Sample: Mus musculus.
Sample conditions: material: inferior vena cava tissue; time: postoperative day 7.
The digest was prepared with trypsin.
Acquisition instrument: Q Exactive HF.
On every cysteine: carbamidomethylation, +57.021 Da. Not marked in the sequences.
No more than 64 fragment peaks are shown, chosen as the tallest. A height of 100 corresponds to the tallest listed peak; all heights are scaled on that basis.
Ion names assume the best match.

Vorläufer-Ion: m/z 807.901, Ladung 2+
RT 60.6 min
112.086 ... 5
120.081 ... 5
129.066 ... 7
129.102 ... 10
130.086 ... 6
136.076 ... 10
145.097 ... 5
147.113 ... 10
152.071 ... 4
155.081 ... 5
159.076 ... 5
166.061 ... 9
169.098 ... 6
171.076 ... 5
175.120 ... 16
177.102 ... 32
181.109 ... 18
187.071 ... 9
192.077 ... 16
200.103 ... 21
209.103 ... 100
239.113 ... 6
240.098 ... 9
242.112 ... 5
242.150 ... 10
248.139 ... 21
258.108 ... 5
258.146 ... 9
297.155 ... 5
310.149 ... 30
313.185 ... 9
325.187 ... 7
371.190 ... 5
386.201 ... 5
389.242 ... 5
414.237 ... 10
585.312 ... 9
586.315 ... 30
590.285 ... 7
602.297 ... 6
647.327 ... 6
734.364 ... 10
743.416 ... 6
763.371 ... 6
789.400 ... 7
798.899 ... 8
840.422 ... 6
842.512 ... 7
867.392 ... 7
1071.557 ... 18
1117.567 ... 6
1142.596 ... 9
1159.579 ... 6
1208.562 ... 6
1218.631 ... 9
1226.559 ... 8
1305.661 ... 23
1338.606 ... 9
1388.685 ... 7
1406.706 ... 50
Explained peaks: y1 at 147.11, y3 at 389.24, y5 at 647.33, y9 at 1117.57, y10 at 1218.63, y11 at 1305.66, y12 at 1406.71, b2 at 209.10, b3 at 310.15, b8 at 840.42, b11 at 1226.56, y1-H2O at 129.10, y1-NH3 at 130.09, y2-H2O at 258.15, y12-H2O at 1388.69, y13-H2O²⁺ at 763.37, b11-H2O at 1208.56, a2 at 181.11, precursor-H2O²⁺ at 798.90, int HT at 239.11, int QE-H2O at 240.10, int QL at 242.15, int QE at 258.11
Likeliest peptide: AHTSTTQLQEELEK (99%)
PTMs: none; Monoisotopic mass: 1613.7897 Da; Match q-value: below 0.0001; Protein: SEC23-interacting protein (Sec23ip, Q6NZC7); Stretches of unproven order: A1-H2, T6-L8, L12-E13